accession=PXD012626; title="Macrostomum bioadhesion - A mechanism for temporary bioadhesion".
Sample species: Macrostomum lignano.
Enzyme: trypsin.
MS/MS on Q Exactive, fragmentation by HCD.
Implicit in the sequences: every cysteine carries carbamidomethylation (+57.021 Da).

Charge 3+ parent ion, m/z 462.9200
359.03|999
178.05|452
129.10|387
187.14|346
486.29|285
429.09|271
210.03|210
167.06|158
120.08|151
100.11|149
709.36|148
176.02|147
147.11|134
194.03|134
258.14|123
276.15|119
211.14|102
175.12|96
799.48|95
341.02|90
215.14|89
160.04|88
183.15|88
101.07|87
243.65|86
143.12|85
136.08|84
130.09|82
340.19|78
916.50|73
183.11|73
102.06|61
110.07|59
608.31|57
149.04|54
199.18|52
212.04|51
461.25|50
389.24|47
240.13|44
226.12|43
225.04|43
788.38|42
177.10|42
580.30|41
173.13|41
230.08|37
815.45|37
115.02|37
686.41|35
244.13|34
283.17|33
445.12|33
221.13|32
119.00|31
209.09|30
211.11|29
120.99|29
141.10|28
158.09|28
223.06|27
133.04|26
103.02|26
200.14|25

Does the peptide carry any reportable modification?
No, there is none to report.

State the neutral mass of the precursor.
1385.738 Da, from (m/z − 1.00728) × 3.

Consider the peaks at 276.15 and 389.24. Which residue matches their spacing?
A difference of 113.09 is observed; it matches leucine or isoleucine (L/I), residue mass 113.08.

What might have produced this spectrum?
  LNDKTESLPLEK (near certain, 99%)

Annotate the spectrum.
102.06: Imm-E | 129.10: y(1)-H2O | 130.09: y(1)-NH3 | 147.11: y(1) | 200.14: a(2) | 211.11: b(2)-NH3 | 243.65: y(4)^2 | 258.14: y(2)-H2O | 276.15: y(2) | 389.24: y(3) | 486.29: y(4) | 686.41: y(6) | 788.38: b(7) | 815.45: y(7) | 916.50: y(8)

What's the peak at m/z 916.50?
The peak at m/z 916.50 is assigned to y(8), which represents the last 8 residues (TESLPLEK), charge 1+.

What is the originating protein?
VWFD domain-containing protein (A0A1I8GGF5), residues 3452 to 3463 (shared; other genes: 1).

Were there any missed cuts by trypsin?
Uncut after K4; total 1.

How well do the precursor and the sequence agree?
Calculated m/z 462.9207 implies an error of -1.5 ppm.